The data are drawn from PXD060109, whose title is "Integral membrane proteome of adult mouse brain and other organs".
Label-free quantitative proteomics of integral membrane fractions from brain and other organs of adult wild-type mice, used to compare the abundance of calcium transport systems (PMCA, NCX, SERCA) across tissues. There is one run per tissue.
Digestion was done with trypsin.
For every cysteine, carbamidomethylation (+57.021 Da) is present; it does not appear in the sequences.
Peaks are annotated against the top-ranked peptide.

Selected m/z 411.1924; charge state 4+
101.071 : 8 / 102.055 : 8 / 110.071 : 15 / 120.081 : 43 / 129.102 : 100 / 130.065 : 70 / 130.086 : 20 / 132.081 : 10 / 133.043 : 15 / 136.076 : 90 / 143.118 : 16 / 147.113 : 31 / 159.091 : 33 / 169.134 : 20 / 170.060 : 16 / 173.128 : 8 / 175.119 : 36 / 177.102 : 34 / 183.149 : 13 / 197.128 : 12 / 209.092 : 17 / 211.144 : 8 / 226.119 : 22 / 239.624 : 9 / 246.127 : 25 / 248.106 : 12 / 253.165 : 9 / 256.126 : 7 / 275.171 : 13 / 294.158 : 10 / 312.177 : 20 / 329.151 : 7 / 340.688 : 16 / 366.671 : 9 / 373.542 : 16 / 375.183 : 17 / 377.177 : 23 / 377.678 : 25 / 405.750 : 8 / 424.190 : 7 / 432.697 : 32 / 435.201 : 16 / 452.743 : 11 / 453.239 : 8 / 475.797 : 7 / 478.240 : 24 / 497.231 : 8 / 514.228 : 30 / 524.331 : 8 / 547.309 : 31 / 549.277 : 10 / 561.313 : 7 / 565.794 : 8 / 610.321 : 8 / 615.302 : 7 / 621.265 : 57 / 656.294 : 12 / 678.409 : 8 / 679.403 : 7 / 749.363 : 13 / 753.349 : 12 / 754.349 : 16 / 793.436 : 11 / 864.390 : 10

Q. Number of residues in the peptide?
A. 13 residues in total.

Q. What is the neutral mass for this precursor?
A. The expression (m/z − 1.00728) × 4 evaluates to 1640.740 Da.

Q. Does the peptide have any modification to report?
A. Nope.

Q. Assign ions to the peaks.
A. 102.055 is Imm-E | 129.102 is y1-H2O | 130.086 is y1-NH3 | 133.043 is Imm-C(cam) | 136.076 is Imm-Y | 147.113 is y1 | 159.091 is Imm-W | 226.119 is b2-NH3 | 275.171 is y3 | 366.671 is y7-NH3(2+) | 375.183 is y7(2+) | 432.697 is y8(2+) | 435.201 is y4 | 514.228 is y9(2+) | 615.302 is b4 | 621.265 is y6 | 749.363 is y7 | 864.390 is y8

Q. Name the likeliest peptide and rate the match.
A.
- NKWWYDKGECGAK (99%)

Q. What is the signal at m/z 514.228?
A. The signal at m/z 514.228 corresponds to y9(2+), namely the last 9 residues (YDKGECGAK), charge 2+.

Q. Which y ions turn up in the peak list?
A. y1, y3, y4, y6, y7, y8 and y9.

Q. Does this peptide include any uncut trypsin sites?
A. The sequence shows 2: after K2 and K7.